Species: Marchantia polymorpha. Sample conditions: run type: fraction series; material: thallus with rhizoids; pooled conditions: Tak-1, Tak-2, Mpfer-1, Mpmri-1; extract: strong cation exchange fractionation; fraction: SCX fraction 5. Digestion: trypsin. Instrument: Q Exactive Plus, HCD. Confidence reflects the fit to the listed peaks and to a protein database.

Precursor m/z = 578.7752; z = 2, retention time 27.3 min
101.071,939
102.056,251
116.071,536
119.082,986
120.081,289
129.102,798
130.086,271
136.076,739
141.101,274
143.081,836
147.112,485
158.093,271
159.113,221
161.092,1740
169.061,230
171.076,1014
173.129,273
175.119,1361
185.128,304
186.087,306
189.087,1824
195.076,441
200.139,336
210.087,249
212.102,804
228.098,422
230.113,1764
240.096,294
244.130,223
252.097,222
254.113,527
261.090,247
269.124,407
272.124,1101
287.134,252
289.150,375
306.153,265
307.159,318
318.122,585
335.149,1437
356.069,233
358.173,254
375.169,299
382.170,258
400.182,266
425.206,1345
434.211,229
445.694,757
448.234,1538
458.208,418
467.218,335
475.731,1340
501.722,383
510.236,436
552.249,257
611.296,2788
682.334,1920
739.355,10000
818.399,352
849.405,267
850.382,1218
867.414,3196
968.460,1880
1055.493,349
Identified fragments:
* 175.119 = y1 +R
* 335.149 = y2 +C(+57.02)
* 448.234 = y3 +I
* 611.296 = y4 +Y
* 682.334 = y5 +A
* 739.355 = y6 +G
* 867.414 = y7 +Q
* 434.211 = y7++
* 968.460 = y8 +T
* 1055.493 = y9 +S
* 189.087 = b2 +TS
* 158.093 = y1-NH3
* 318.122 = y2-NH3
* 850.382 = y7-NH3
* 475.731 = y8-H2O++
* 171.076 = b2-H2O
* 272.124 = b3-H2O
* 400.182 = b4-H2O
* 161.092 = a2
* 186.087 = int. QG
* 212.102 = int. TQ-H2O
* 230.113 = int. TQ
* 269.124 = int. TQG-H2O
* 287.134 = int. TQG
* 358.173 = int. TQGA
* 101.071 = imm(Q)
* 136.076 = imm(Y)
ID: TSTQGAYIC(+57.02)R, probability 99%
Mods: carbamidomethylation on C9 | Calculated mass: 1155.5343 Da | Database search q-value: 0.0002 | Order not shown by the fragments: none